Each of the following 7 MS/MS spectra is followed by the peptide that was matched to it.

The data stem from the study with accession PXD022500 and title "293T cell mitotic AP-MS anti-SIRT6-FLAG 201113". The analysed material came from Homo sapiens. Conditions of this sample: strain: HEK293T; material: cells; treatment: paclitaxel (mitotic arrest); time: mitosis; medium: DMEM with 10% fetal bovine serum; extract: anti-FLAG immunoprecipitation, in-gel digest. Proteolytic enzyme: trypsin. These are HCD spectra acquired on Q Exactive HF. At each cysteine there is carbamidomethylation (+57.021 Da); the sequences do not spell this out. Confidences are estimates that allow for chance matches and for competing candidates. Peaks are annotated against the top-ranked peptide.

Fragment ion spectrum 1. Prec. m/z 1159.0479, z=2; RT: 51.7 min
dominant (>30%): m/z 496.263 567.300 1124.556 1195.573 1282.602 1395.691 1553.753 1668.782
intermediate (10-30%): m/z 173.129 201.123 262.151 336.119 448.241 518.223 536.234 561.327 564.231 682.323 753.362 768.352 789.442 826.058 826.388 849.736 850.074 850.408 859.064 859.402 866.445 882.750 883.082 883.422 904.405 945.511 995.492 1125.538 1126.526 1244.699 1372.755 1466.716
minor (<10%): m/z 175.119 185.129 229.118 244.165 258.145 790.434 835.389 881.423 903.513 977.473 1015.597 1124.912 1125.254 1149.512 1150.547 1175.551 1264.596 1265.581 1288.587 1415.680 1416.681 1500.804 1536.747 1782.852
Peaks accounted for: 175.119 (y1), 262.151 (y2), 496.263 (y4), 567.300 (y5), 682.323 (y6), 753.362 (y7), 866.445 (y8), 995.492 (y9), 1195.573 (y11), 1282.602 (y12), 1395.691 (y13), 1466.716 (y14), 1553.753 (y15), 1668.782 (y16), 977.473 (y19 2+), 201.123 (b2), 536.234 (b5), 1264.596 (y12-H2O), 1265.581 (y12-NH3), 1536.747 (y15-NH3), 826.388 (y16-NH3 2+), 518.223 (b5-H2O), 904.405 (b9-H2O), 1175.551 (b12-H2O), 173.129 (a2), 1150.547 (prec-NH3 2+), 185.129 (int(AL)), 229.118 (int(DL)), 336.119 (int(YGD))
Ranked matches:
* SLYGDLDSALSAEELADAPHSR | 99%
Precursor error: -2.5 ppm
Cleavages seen: 17 of 21
Measured neutral mass: 2316.081 Da
Residues the ladder does not order: S1-L2, G4-D5, A12-E13, P19-H20

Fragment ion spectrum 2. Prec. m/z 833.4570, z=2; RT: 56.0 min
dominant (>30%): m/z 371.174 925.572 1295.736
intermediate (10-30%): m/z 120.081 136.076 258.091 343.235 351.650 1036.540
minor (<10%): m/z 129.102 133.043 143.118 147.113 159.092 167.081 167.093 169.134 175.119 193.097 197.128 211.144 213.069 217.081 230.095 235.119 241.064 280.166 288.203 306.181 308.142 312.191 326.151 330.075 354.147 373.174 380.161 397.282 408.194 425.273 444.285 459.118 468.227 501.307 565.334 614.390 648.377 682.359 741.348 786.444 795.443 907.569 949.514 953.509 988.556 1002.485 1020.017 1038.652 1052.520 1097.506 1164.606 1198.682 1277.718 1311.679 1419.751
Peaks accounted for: 147.113 (y1), 343.235 (y3), 444.285 (y4), 501.307 (y5), 614.390 (y6), 925.572 (y9), 1038.652 (y10), 1198.682 (y11), 1295.736 (y12), 648.377 (y12 2+), 258.091 (b2), 371.174 (b3), 468.227 (b4), 741.348 (b6), 1052.520 (b9), 129.102 (y1-H2O), 907.569 (y9-H2O), 1277.718 (y12-H2O), 133.043 (a1), 230.095 (a2), 169.134 (int(PV-CO)), 197.128 (int(PV)), 211.144 (int(PL)), 312.191 (int(IPT)), 425.273 (int(IPTL)), 682.359 (int(PCIPTL))
Ranked matches:
* CPLPCIPTLIGTPVK | 99%
Precursor error: +0.0 ppm
Cleavages seen: 10 of 14
Measured neutral mass: 1664.899 Da
Residues the ladder does not order: C1-P2, P7-L9, P13-V14

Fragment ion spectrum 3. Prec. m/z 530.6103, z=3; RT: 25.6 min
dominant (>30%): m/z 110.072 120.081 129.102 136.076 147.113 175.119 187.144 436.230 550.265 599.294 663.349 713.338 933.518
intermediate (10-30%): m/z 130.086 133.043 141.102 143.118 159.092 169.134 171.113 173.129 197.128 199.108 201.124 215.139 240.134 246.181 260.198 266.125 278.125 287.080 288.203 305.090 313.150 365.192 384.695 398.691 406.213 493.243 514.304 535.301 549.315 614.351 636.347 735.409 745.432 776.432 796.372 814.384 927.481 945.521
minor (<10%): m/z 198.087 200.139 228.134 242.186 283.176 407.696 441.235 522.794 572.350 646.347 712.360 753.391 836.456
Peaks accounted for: 147.113 (y1), 246.181 (y2), 406.213 (y3), 493.243 (y4), 550.265 (y5), 663.349 (y6), 776.432 (y7), 266.125 (b2), 365.192 (b3), 436.230 (b4), 599.294 (b5), 713.338 (b6), 814.384 (b7), 407.696 (b7 2+), 129.102 (y1-H2O), 130.086 (y1-NH3), 796.372 (b7-H2O), 398.691 (b7-H2O 2+), 143.118 (int(VA-CO)), 171.113 (int(VA)), 187.144 (int(TL-CO)), 197.128 (int(TL-H2O)), 200.139 (int(QV-CO)), 215.139 (int(TL)), 228.134 (int(QV)), 287.080 (int(GSC-H2O)), 305.090 (int(GSC)), 110.072 (H immonium), 133.043 (C(cam) immonium), 136.076 (Y immonium)
Ranked matches:
* HQVAYNTLIGSCVK | 99%
Precursor error: +3.7 ppm
Cleavages seen: 12 of 13
Measured neutral mass: 1588.809 Da
Residues the ladder does not order: H1-Q2

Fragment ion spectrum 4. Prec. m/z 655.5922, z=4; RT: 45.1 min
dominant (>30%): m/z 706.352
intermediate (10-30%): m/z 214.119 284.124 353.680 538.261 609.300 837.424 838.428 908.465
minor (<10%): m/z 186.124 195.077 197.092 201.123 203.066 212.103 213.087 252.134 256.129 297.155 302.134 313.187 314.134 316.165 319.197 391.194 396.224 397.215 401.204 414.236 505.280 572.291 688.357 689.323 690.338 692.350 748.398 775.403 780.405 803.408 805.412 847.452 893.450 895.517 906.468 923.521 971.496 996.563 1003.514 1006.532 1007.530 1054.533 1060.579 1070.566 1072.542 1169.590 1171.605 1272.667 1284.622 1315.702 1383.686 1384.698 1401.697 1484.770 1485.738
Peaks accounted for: 391.194 (y3), 538.261 (y4), 609.300 (y5), 706.352 (y6), 353.680 (y6 2+), 906.468 (y8), 214.119 (b2), 313.187 (b3), 414.236 (b4), 1060.579 (b9), 1315.702 (b12), 689.323 (y6-NH3), 197.092 (b2-NH3), 396.224 (b4-H2O), 186.124 (a2), 201.123 (int(VT)), 256.129 (int(PAS)), 284.124 (int(ATE-H2O)), 302.134 (int(ATE)), 316.165 (int(PAF))
Ranked matches:
* VNVTVDYIRPASPATETVPAFSER | 90%
Precursor error: +2.2 ppm
Cleavages seen: 10 of 23
Measured neutral mass: 2618.340 Da
Residues the ladder does not order: V1-N2, V5-R9, P10-S12, P13-E16, T17-V18, S22-R24

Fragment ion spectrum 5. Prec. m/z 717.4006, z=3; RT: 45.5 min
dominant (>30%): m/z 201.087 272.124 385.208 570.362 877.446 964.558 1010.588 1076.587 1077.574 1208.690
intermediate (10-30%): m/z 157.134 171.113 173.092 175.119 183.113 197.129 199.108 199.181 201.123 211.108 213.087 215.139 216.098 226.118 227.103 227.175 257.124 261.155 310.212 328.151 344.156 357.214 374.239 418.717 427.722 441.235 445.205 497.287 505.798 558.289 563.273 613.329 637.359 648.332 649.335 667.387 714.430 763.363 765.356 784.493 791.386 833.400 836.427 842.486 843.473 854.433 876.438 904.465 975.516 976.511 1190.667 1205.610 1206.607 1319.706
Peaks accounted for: 261.155 (y2), 374.239 (y3), 570.362 (y5), 784.493 (y7), 1010.588 (y9), 505.798 (y9 2+), 1208.690 (y11), 201.087 (b2), 272.124 (b3), 385.208 (b4), 357.214 (y3-NH3), 497.287 (y9-NH3 2+), 1190.667 (y11-H2O), 173.092 (a2), 171.113 (int(PT-CO)), 197.129 (int(PV)), 199.108 (int(PT)), 199.181 (int(LI-CO)), 215.139 (int(IT)), 216.098 (int(SQ)), 226.118 (int(QP)), 227.103 (int(PE)), 227.175 (int(LI)), 257.124 (int(QQ)), 310.212 (int(LPV)), 328.151 (int(TPE)), 344.156 (int(SQQ)), 441.235 (int(PETL)), 445.205 (int(TSQQ)), 637.359 (int(PETLPV))
Ranked matches:
* AEALITSQQPTPETLPVINK | 90%
Precursor error: +7.9 ppm
Cleavages seen: 9 of 19
Measured neutral mass: 2149.180 Da
Residues the ladder does not order: A1-E2, I5-Q9, P10-T11, P12-E13, T14-L15, P16-V17, N19-K20

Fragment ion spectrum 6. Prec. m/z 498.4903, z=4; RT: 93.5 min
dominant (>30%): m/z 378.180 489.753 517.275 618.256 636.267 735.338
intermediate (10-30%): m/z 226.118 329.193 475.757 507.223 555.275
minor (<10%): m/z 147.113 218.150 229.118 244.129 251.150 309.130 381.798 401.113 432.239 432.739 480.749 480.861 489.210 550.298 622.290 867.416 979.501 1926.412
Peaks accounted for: 147.113 (y1), 218.150 (y2), 378.180 (y3), 507.223 (y4), 636.267 (y5), 735.338 (y6), 244.129 (b2), 489.753 (b9 2+), 555.275 (b10 2+), 489.210 (y4-H2O), 618.256 (y5-H2O), 226.118 (b2-H2O), 480.749 (b9-H2O 2+), 229.118 (int(VE)), 251.150 (int(LH)), 309.130 (int(HGN))
Ranked matches:
* DKLAELHGNMFVEECAK | 99%
Precursor error: +1.6 ppm
Cleavages seen: 9 of 16
Measured neutral mass: 1989.932 Da
Residues the ladder does not order: D1-K2, L3-N9

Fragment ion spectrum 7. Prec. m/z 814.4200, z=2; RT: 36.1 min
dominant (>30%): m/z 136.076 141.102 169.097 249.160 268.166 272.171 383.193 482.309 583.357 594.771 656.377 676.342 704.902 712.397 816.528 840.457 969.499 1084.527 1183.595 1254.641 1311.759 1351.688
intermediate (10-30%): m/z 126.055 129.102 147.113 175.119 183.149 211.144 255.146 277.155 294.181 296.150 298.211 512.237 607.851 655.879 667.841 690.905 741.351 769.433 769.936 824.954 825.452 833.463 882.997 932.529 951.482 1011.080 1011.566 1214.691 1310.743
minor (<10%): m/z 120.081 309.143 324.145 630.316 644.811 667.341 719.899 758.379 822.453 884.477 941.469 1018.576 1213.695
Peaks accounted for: 175.119 (y1), 272.171 (y2), 482.309 (y4), 583.357 (y5), 712.397 (y6), 840.457 (y7), 969.499 (y8), 1084.527 (y9), 1183.595 (y10), 1254.641 (y11), 1351.688 (y12), 676.342 (y12 2+), 277.155 (b2), 255.146 (y2-NH3), 822.453 (y7-H2O), 951.482 (y8-H2O), 667.341 (y12-H2O 2+), 249.160 (a2), 141.102 (int(PA-CO)), 169.097 (int(PA)), 183.149 (int(PL-CO)), 211.144 (int(PL)), 268.166 (int(PAV)), 383.193 (int(PAVD)), 512.237 (int(PAVDE)), 136.076 (Y immonium), 667.841 (y12-H2O 2+ iso1)
Ranked matches:
* LYPAVDEQETPLPR | 99%
Precursor error: +0.1 ppm
Cleavages seen: 11 of 13
Measured neutral mass: 1626.825 Da
Residues the ladder does not order: L1-Y2, P11-L12